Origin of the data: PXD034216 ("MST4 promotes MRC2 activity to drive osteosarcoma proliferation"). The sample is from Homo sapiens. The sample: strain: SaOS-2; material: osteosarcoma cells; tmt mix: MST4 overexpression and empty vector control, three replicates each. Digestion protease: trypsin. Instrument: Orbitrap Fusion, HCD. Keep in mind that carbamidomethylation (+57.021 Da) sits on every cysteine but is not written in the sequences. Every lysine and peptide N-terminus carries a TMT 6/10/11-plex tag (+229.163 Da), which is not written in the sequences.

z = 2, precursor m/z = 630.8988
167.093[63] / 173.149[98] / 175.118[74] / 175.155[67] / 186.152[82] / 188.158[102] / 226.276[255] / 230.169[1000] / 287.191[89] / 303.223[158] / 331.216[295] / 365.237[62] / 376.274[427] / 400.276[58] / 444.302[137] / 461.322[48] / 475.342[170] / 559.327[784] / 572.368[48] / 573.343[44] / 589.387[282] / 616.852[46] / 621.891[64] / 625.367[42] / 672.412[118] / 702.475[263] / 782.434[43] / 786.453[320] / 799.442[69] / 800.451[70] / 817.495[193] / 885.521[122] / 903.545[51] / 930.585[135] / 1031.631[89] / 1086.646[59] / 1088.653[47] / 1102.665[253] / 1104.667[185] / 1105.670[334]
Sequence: TLDINVK
ID confidence: 99%
Calculated mass: 1259.7855 Da
Mass error: -1.9 ppm
Matched intensity: 65%
Cleavages seen: 6 of 6
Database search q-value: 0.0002
Residues whose order the peaks leave open: none
Interpreted peaks: 376.274: y1 | 475.342: y2 | 589.387: y3 | 702.475: y4 | 817.495: y5 | 930.585: y6 | 331.216: b1 | 444.302: b2 | 559.327: b3 | 672.412: b4 | 786.453: b5 | 885.521: b6 | 303.223: a1 | 621.891: precursor-H2O++ | 230.169: cleaved tag